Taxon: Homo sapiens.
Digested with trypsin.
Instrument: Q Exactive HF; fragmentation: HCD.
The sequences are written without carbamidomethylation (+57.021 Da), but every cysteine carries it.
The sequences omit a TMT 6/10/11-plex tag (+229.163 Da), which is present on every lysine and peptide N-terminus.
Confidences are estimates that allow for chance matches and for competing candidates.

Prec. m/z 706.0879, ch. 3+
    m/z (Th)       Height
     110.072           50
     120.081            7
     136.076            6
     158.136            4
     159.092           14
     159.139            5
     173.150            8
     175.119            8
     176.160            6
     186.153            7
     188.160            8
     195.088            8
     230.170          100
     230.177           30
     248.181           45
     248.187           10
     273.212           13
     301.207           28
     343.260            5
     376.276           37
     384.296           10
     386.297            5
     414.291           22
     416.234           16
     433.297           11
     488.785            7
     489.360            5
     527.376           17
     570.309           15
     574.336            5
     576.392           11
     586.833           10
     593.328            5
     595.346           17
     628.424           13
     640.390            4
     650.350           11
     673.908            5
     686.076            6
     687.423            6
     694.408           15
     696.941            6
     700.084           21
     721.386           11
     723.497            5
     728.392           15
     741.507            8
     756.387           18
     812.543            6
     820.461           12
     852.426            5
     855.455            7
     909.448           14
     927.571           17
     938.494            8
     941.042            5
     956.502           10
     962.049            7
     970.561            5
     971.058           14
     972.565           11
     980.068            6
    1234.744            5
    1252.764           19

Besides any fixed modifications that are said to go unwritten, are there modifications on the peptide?
No, none to report.

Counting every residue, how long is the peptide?
Length: 15 residues.

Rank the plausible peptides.
ALLTLADGRRDESLK
Posterior probability: 0.99
Also possible: -

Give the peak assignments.
whole tag = 230.17, y(1) = 376.28, b(1) = 301.21, b(2) = 414.29, parent-18^3+ = 700.08, b(3) = 527.38, b(7) = 927.57, y(8)^2+ = 595.35, a(1) = 273.21, b(4) = 628.42, y(5) = 820.46, y(3) = 576.39, y(8)-17^2+ = 586.83, b(5) = 741.51, y(6)^2+ = 488.79, b(6) = 812.54, y(4)-18 = 687.42, b(5)-18 = 723.50, y(2) = 489.36, a(2) = 386.30, b(10)-17^2+ = 640.39

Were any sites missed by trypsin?
2 skipped, after R9 and R10.

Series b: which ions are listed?
b1, b2, b3, b4, b5, b6 and b7.

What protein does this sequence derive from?
Annexin A3 (ANXA3, P12429), residues 155 to 169.

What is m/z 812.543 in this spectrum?
Ion b(6) is the peak at m/z 812.543: the first 6 residues (ALLTLA), charge 1+.